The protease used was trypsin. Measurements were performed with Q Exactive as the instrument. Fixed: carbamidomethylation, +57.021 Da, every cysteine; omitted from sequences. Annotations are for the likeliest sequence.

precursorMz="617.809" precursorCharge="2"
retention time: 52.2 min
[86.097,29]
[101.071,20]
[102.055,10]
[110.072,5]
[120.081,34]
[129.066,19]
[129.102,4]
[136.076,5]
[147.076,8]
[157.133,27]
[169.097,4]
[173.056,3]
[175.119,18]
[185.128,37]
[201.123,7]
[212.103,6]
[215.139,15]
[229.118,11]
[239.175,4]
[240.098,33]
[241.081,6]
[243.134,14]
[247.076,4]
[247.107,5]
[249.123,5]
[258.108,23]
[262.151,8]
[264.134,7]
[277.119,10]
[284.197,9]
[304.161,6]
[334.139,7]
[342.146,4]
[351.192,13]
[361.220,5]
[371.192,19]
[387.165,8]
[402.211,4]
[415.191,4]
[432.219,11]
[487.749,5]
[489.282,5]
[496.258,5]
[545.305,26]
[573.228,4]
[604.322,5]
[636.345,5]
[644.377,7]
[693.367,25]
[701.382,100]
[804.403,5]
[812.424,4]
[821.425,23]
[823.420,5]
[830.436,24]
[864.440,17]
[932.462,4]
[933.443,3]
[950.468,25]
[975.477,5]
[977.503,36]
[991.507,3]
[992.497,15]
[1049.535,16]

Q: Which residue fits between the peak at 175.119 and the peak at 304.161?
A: Here the gap is 129.042, a match for glutamate (E) with its residue mass of 129.043.

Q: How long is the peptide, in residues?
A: It contains 10 residues.

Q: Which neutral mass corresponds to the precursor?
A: 1233.603 Da, from (m/z − 1.00728) × 2.

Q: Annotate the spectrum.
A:
y1 175.119
y2 304.161
y3 432.219
y4 545.305
y5 644.377
y7 830.436
y8 977.503
b2 258.108
y3-NH3 415.191
y7-H2O 812.424
b2-H2O 240.098
b2-NH3 241.081
b3-H2O 387.165
b5-H2O 573.228
a1 102.055
int FE-CO 249.123
int FE 277.119
int FEG 334.139
int LQE 371.192
Imm-L/I 86.097
Imm-Q 101.071
Imm-F 120.081

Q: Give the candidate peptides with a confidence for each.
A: EQFEGVLQER - 90%

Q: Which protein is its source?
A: CsbD family protein (F7D13_05495, A0ABX6EGI7, Methylocystis rosea), residues 37 to 46 (shared; other genes: 1).

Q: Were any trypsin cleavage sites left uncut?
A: No missed cleavages.